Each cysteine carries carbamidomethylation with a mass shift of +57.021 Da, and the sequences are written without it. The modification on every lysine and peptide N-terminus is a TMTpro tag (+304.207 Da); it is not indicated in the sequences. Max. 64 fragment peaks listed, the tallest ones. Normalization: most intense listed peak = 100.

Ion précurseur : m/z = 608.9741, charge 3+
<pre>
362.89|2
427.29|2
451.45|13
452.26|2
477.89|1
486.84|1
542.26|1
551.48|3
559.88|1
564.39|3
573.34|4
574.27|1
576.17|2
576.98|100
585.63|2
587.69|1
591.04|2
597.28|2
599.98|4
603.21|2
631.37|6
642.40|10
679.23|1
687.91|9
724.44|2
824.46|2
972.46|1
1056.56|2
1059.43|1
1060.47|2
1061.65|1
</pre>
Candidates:
* YCNTEECLK (prob. 90%)
Elemental formula: C65[13C]14H127N15[15N]4O25S2
Calculated monoisotopic mass: 1823.9043 Da
Precursor error: -2.1 ppm
Bonds covered: 3 of 8
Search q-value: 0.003
Taxon: Homo sapiens
Order not shown by the fragments: Y1-E6
Peak labels:
<pre>
362.89|2 ?
427.29|2 ?
451.45|13 y1
452.26|2 y1 iso1
477.89|1 ?
486.84|1 ?
542.26|1 ?
551.48|3 b6^2+
559.88|1 ?
564.39|3 y2
573.34|4 ?
574.27|1 ?
576.17|2 ?
576.98|100 ?
585.63|2 ?
587.69|1 ?
591.04|2 ?
597.28|2 ?
599.98|4 ?
603.21|2 precursor-H2O^3+
631.37|6 b7^2+
642.40|10 ?
679.23|1 ?
687.91|9 b8^2+
724.44|2 ?
824.46|2 ?
972.46|1 ?
1056.56|2 ?
1059.43|1 ?
1060.47|2 ?
1061.65|1 ?
</pre>

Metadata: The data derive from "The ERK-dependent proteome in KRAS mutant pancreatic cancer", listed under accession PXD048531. Sampled organism(s): Homo sapiens. Recorded for this sample: material: cultured cells; health: pancreatic ductal adenocarcinoma (KRAS mutant); extract: total peptides (global proteome); multiplexed conditions: SCH772984 1 uM vs vehicle (DMSO), 1 h and 24 h; fraction: 16. Protein digestion was performed with trypsin. Fragmentation: CID; instrument: Orbitrap Fusion Lumos. Fragment m/z values are accurate only to about 0.5.